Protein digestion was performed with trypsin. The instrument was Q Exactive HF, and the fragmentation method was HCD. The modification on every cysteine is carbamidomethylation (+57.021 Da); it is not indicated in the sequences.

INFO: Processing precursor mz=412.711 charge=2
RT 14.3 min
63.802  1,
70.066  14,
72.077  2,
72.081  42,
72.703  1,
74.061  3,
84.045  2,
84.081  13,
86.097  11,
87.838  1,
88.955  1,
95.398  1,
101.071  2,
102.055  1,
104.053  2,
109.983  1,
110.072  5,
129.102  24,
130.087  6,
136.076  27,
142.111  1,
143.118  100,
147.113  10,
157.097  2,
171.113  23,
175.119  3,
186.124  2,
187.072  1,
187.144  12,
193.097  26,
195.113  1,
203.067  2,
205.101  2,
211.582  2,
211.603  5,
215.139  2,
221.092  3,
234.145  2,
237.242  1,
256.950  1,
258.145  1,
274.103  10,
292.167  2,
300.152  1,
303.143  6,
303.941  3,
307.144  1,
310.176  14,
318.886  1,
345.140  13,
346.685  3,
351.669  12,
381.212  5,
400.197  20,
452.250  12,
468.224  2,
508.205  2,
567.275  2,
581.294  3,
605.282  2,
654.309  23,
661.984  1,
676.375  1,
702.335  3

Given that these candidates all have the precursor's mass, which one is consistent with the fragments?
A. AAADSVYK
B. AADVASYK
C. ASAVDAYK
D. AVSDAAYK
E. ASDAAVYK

The answer is D.

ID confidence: very strong
Matched peaks:
ion	m/z
V immonium	72.081
K-NH3 immonium	84.081
y1-H2O+	129.102
y1-NH3+	130.087
Y immonium	136.076
a2+	143.118
y1+	147.113
b2+	171.113
internal DA	187.072
internal SD	203.067
b3+	258.145
internal SDA	274.103
y2-H2O+	292.167
y2+	310.176
internal SDAA	345.140
y3+	381.212
y4+	452.250
y5+	567.275
y6+	654.309